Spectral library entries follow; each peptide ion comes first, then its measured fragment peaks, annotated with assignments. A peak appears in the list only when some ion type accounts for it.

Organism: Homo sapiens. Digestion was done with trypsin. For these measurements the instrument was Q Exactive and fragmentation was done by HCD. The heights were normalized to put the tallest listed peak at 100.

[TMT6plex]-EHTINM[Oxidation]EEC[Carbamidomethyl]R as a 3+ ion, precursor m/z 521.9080
  (133.043 5.1) (immonium C(cam))
  (158.092 14.3) (y1-17)
  (175.119 27.0) (y1)
  (230.170 38.8) (tag ion)
  (248.639 76.8) (b2^2+)
  (290.158 60.3) (b3-18^2+)
  (299.163 47.3) (b3^2+)
  (318.123 21.1) (y2-17)
  (331.217 27.2) (a1)
  (335.150 48.3) (y2)
  (355.706 5.2) (b4^2+)
  (359.213 98.5) (b1)
  (403.722 6.5) (b5-18^2+)
  (412.726 9.3) (b5^2+)
  (464.191 34.3) (y3)
  (468.277 29.7) (a2)
  (496.272 100.0) (b2)
  (575.224 16.3) (y4-18)
  (579.310 38.8) (b3-18)
  (593.235 24.6) (y4)
  (597.321 43.1) (b3)
  (676.273 33.6) (y5-64)
  (740.269 4.6) (y5)
  (790.314 84.0) (y6-64)
  (854.314 16.8) (y6)
  (903.399 5.4) (y7-64)
Conf.: 0.99

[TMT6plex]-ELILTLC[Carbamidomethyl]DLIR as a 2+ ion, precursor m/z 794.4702
  (133.043 6.5) (immonium C(cam))
  (158.092 6.9) (y1-17)
  (175.119 64.2) (y1)
  (187.144 2.6) (int LT-28)
  (199.181 12.0) (int LI-28)
  (215.139 8.1) (int LT)
  (227.175 8.1) (int LI)
  (230.170 68.1) (tag ion)
  (271.176 15.0) (y2-17)
  (276.065 15.9) (int C[Carbamidomethyl]D)
  (288.203 9.7) (y2)
  (331.218 44.5) (a1)
  (359.213 100.0) (b1)
  (384.259 7.4) (y3-17)
  (389.149 24.6) (int LC[Carbamidomethyl]D)
  (401.287 95.5) (y3)
  (444.302 23.3) (a2)
  (472.297 93.4) (b2)
  (490.197 5.8) (int TLC[Carbamidomethyl]D)
  (502.233 5.4) (int LC[Carbamidomethyl]DL)
  (516.315 10.4) (y4)
  (557.388 12.9) (a3)
  (585.381 81.2) (b3)
  (676.348 9.1) (y5)
  (698.466 56.8) (b4)
  (781.503 27.6) (b5-18)
  (785.467 9.1) (parent-18^2+)
  (789.430 9.3) (y6)
  (799.515 40.6) (b5)
  (890.478 29.1) (y7)
  (894.590 10.3) (b6-18)
  (912.600 13.7) (b6)
  (1003.562 50.3) (y8)
  (1072.625 6.1) (b7)
  (1116.646 34.5) (y9)
  (1187.654 52.6) (b8)
  (1229.728 47.6) (y10)
  (1300.744 6.4) (b9)
Conf.: 0.99

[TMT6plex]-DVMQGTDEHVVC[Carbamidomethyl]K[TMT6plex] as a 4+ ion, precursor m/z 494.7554
  (133.043 3.3) (immonium C(cam))
  (209.140 6.4) (int HV-28)
  (230.170 39.7) (tag ion)
  (237.134 5.1) (int HV)
  (249.098 7.0) (int EH-18)
  (267.109 12.2) (int EH)
  (345.197 81.7) (b1)
  (348.167 4.2) (int EHV-18)
  (366.177 5.2) (int EHV)
  (376.276 36.0) (y1)
  (382.136 6.9) (int DEH)
  (416.271 31.6) (a2)
  (436.254 5.9) (y5^2+)
  (444.266 100.0) (b2)
  (536.307 43.6) (y2)
  (547.312 7.6) (a3)
  (575.306 34.5) (b3)
  (635.375 57.0) (y3)
  (637.323 5.3) (y9^2+)
  (692.841 3.1) (y10-17^2+)
  (734.443 31.0) (y4)
  (871.501 5.6) (y5)
Conf.: 0.99

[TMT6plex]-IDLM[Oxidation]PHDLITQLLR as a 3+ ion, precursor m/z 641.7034
  (158.092 8.1) (y1-17)
  (175.119 49.3) (y1)
  (230.170 81.7) (tag ion)
  (315.259 14.8) (a1)
  (343.198 6.4) (int ITQ)
  (343.254 13.1) (b1)
  (350.146 19.0) (int PHD)
  (458.282 100.0) (b2)
  (529.353 15.5) (y4)
  (534.271 15.4) (b7^2+)
  (543.371 6.6) (a3)
  (554.826 7.7) (y9^2+)
  (571.367 72.4) (b3)
  (620.370 7.2) (parent-64^3+)
  (620.703 14.6) (parent-64^3+ iso1)
  (630.392 34.2) (y5)
  (654.403 73.9) (b4-64)
  (718.402 28.0) (b4)
  (743.477 34.9) (y6)
  (856.562 43.4) (y7)
  (971.590 72.1) (y8)
  (1108.645 14.3) (y9)
  (1205.697 13.1) (y10)
Conf.: 0.99

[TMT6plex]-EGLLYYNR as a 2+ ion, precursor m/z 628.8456
  (136.076 65.9) (immonium Y)
  (158.092 11.9) (y1-17)
  (175.119 45.0) (y1)
  (230.170 100.0) (tag ion)
  (272.135 18.0) (y2-17)
  (278.113 5.9) (int YN)
  (284.196 3.5) (int GLL)
  (289.162 3.4) (y2)
  (331.218 30.0) (a1)
  (359.212 15.4) (b1)
  (416.235 21.3) (b2)
  (435.198 10.8) (y3-17)
  (452.225 2.7) (y3)
  (501.322 22.7) (a3)
  (529.318 63.0) (b3)
  (598.260 3.0) (y4-17)
  (614.408 10.5) (a4)
  (615.288 9.9) (y4)
  (619.838 2.7) (parent-18^2+)
  (620.333 11.5) (parent-17^2+)
  (642.402 69.6) (b4)
  (728.372 8.4) (y5)
  (777.473 11.4) (a5)
  (805.466 37.8) (b5)
  (898.479 39.8) (y7)
  (968.523 3.7) (b6)
Conf.: 0.99

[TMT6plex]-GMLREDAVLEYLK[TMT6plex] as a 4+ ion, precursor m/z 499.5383
  (136.076 44.7) (immonium Y)
  (230.170 15.0) (tag ion)
  (243.135 1.3) (int LE)
  (245.183 1.1) (y2^2+)
  (287.190 1.3) (b1)
  (344.211 1.5) (b4^2+)
  (376.275 100.0) (y1)
  (408.732 1.9) (b5^2+)
  (418.230 1.5) (b2)
  (457.738 1.2) (b6-17^2+)
  (466.246 64.4) (b6^2+)
  (489.359 41.3) (y2)
  (501.765 42.9) (b7^2+)
  (551.299 37.4) (b8^2+)
  (607.840 27.7) (b9^2+)
  (652.421 16.1) (y3)
  (670.392 2.8) (b4-17)
  (672.362 36.7) (b10^2+)
  (763.456 1.7) (y4-18)
  (781.466 2.4) (y4)
  (914.459 2.5) (b6-17)
  (931.483 2.1) (b6)
  (985.491 4.8) (b7-17)
  (1002.522 5.2) (b7)
  (1101.587 5.9) (b8)
Conf.: 0.99